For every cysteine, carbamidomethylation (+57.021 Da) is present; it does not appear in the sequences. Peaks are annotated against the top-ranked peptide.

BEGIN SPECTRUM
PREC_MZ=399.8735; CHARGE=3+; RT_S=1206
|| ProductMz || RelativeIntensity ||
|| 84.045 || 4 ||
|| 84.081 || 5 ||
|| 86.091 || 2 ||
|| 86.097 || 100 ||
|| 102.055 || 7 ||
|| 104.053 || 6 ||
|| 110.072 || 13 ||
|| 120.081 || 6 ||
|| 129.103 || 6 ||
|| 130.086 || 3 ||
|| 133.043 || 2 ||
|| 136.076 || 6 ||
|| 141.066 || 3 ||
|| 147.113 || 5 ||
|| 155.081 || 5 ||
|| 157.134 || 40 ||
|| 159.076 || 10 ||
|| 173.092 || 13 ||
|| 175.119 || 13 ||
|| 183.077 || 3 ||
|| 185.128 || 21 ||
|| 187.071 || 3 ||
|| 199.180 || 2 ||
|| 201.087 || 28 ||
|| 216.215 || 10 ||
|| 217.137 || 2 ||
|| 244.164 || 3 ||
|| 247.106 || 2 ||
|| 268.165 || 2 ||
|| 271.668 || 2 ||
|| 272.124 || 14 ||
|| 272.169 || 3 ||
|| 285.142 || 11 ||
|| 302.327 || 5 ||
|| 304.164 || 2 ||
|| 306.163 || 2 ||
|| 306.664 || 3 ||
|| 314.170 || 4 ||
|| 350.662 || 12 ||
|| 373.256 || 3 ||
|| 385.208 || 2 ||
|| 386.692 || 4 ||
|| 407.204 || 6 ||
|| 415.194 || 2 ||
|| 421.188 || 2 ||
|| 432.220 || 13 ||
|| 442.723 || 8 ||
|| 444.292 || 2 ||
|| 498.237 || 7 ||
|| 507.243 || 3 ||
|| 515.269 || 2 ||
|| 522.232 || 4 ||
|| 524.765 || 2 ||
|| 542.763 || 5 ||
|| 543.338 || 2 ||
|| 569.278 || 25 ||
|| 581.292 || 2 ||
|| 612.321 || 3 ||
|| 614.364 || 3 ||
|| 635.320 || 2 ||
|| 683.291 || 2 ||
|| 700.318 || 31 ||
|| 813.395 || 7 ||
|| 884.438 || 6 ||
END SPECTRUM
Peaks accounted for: 86.097 imm L/I; 157.134 a2; 700.318 y5; 201.087 AE internal; 569.278 y4; 185.128 b2; 272.124 AEA internal; 175.119 y1; 173.092 AE-CO internal; 432.220 y3; 110.072 imm H; 350.662 y5++; 285.142 y4++; 442.723 y7++; 498.237 y8-H2O++; 102.055 imm E; 813.395 y6; 884.438 y7; 104.053 imm M; 407.204 y6++; 542.763 y9++; 84.045 imm E-H2O; 314.170 b3; 507.243 y8++; 183.077 AE-H2O internal; 304.164 y2; 385.208 b4; 683.291 y5-NH3; 415.194 y3-NH3
Suggested sequence: LAEAIMHQER [99%]
Monoisotopic mass: 1196.5972 Da
Matched intensity: 77%
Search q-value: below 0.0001
Source protein: Chromosome segregation protein SMC/ coiled-coil protein (QR46_4594, A0A132NMY2)
Organism: Giardia duodenalis
Residues the ladder does not order: none

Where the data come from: The sample comes from Giardia duodenalis assemblage B. Protein digestion was performed with trypsin. Data were collected with HCD fragmentation on Q Exactive HF.